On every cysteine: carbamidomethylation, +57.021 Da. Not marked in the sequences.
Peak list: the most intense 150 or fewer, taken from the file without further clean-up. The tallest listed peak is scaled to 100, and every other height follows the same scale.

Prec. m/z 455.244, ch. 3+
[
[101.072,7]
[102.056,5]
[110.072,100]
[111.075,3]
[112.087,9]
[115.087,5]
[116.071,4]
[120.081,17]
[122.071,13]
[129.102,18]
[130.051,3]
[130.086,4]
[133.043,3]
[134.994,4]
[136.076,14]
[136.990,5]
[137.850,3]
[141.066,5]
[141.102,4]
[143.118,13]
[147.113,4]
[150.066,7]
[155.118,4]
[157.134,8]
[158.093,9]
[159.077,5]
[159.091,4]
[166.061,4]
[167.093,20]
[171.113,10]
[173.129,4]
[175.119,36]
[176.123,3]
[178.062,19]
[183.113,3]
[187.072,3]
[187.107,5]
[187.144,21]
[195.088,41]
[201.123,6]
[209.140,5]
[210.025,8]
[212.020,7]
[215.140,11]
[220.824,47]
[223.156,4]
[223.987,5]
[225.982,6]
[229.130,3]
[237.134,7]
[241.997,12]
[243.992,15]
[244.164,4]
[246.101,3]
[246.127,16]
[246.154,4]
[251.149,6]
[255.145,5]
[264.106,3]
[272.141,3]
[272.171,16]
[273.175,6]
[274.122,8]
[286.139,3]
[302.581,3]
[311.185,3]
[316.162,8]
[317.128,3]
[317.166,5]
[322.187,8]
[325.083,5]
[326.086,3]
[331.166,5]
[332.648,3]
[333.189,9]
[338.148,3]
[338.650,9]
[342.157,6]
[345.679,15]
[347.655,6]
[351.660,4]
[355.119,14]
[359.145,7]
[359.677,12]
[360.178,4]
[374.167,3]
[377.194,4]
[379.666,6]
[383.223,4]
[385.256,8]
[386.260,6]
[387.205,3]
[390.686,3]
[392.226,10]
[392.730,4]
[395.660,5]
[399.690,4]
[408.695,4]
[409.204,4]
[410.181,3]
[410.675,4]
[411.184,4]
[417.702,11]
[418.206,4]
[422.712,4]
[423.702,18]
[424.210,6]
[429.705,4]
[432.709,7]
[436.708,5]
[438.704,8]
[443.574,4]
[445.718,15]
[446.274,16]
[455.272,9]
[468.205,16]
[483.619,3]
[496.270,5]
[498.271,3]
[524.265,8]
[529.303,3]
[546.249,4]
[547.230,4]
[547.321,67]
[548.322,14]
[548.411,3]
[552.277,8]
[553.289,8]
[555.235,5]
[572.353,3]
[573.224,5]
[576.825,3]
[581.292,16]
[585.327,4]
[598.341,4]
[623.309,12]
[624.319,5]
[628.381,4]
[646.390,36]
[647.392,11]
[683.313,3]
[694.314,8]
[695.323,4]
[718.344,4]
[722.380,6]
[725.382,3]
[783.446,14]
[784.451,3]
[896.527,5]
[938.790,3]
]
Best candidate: GHCLLHVTLSAR
Match confidence: high, 90%
Modified residues: only the fixed ones
Formula: C58H98N20O16S
Calculated mass: 1362.7190 Da
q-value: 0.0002
Neutral mass: 1362.710 Da
Order not shown by the fragments: G1-H2
Annotation: 110.07: H immonium, 111.08: H immonium M+1, 112.09: R-NH3 immonium, 133.04: C(cam) immonium, 141.07: int SA-H2O, 158.09: y1-NH3+, 159.08: int SA, 167.09: a2+, 173.13: int VT-CO, 175.12: y1+, 176.12: y1+ M+1, 178.06: b3++, 183.11: int VT-H2O, 187.14: int TL-CO, 195.09: b2+, 201.12: int VT, 209.14: int HV-CO, 215.14: int TL, 223.16: int LH-CO, 229.13: y2-NH3+, 237.13: int HV, 246.13: int CL-CO, 246.15: y2+, 251.15: int LH, 274.12: int CL, 316.16: y3-NH3+, 333.19: y3+, 355.12: b3+, 359.68: b6++, 360.18: b6++ M+1, 383.22: y7-H2O++, 387.21: int CLL, 392.23: y7++, 392.73: y7++ M+1, 409.20: b7++, 411.18: int HCL, 446.27: y4+, 468.21: b4+, 524.27: int HCLL, 529.30: y5-H2O+, 547.32: y5+, 548.32: y5+ M+1, 553.29: a5+, 576.83: y10-NH3++, 581.29: b5+, 585.33: y10++, 628.38: y6-H2O+, 646.39: y6+, 647.39: y6+ M+1, 718.34: b6+, 783.45: y7+, 784.45: y7+ M+1, 896.53: y8+

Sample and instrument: The biological source of the sample is Toxoplasma gondii RH. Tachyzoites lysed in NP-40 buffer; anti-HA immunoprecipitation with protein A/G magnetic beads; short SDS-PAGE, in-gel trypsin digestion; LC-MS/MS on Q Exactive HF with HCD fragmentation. The sample: strain: RH TIR1; material: tachyzoites grown in human foreskin fibroblasts; genotype: VMP1 auxin-inducible degron, HA-tagged; treatment: no auxin (IAA); time: 48 h post-infection; extract: anti-HA immunoprecipitate. Protein cleavage by trypsin. Fragmentation by HCD; spectra measured on Q Exactive HF.